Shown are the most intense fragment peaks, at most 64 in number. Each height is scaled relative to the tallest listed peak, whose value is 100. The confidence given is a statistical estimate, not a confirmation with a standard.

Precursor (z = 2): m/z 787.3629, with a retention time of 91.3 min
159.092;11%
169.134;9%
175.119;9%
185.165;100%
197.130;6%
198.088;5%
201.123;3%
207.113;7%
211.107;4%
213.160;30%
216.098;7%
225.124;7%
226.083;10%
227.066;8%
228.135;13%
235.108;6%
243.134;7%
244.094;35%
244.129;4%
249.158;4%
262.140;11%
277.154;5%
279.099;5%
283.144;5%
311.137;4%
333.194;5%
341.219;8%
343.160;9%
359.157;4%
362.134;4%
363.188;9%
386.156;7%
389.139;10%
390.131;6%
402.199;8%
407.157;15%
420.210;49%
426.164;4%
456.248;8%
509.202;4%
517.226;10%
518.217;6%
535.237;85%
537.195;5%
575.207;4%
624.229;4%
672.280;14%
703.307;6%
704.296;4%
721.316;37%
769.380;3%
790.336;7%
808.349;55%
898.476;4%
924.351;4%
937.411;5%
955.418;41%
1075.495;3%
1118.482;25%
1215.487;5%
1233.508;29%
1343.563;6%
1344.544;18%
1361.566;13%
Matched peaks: 159.092 immonium W; 185.165 a(2); 207.113 FS-CO internal; 213.160 b(2); 216.098 QD-CO internal; 228.135 VQ internal; 235.108 FS internal; 244.094 QD internal; 244.129 y(2)-H2O; 262.140 y(2); 279.099 DY internal; 283.144 YF-CO internal; 311.137 YF internal; 341.219 b(3); 343.160 VQD internal; 363.188 y(3); 402.199 y(4)-H2O; 407.157 QDY internal; 420.210 y(4); 426.164 DYF internal; 456.248 b(4); 517.226 y(5)-H2O; 535.237 y(5); 672.280 y(11)-H2O²⁺; 703.307 y(6)-H2O; 704.296 y(6)-NH3; 721.316 y(6); 790.336 y(7)-H2O; 808.349 y(7); 937.411 y(8)-H2O; 955.418 y(8); 1118.482 y(9); 1215.487 y(10)-H2O; 1233.508 y(10); 1343.563 y(11)-H2O; 1344.544 y(11)-NH3; 1361.566 y(11)
Best match: LVQDYFSWN(deam)GTDK
ID confidence: high
Modified residues: deamidation on N9 | Calculated monoisotopic mass: 1572.7096 Da | Precursor error: +1.0 ppm | Bond coverage: 10 of 12 | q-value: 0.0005 | Neutral mass: 1572.711 Da | Residues the ladder does not order: L1-V2, D12-K13

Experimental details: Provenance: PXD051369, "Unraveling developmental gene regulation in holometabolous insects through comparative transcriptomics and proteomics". The origin of the sample is Bombyx mori. Experimental condition: material: whole animal; time: egg, freshly laid (white); stage: egg. Proteolytic enzyme: trypsin. Mass spectrometer Orbitrap Exploris 480, fragmentation HCD.